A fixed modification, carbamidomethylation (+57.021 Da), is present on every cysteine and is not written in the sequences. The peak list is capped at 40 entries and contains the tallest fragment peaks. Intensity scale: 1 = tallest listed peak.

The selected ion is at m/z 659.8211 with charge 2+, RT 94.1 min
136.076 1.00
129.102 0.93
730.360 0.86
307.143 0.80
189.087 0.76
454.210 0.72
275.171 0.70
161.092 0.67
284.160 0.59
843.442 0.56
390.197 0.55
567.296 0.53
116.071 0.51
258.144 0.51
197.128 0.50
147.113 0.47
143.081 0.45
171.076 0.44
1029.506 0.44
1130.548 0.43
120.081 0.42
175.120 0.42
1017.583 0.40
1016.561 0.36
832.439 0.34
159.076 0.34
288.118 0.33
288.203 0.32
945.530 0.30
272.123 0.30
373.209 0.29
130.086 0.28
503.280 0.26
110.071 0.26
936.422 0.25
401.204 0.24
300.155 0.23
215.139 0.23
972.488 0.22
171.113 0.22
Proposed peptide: STTGEIYLFCK
Estimated confidence: 99%
Theoretical neutral mass: 1317.6275 Da; Explained intensity: 60%; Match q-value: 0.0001; Measured neutral mass: 1317.628 Da; Stretches of unproven order: S1-T2
Peak assignments: {"y1": 147.113, "y2": 307.143, "y3": 454.210, "y4": 567.296, "y5": 730.360, "y6": 843.442, "y7": 972.488, "y8": 1029.506, "y9": 1130.548, "b2": 189.087, "y1-H2O": 129.102, "y1-NH3": 130.086, "b2-H2O": 171.076, "b3-H2O": 272.123, "a2": 161.092, "int. TG": 159.076, "int. TGE": 288.118, "int. GEI": 300.155, "int. TGEI": 401.204, "F immonium": 120.081, "Y immonium": 136.076}

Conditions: The sample was obtained from Mus musculus. The sample: genotype: wild type; material: bladder; extract: integral membrane fraction (carbonate-extracted); time: adult. Digestion: trypsin.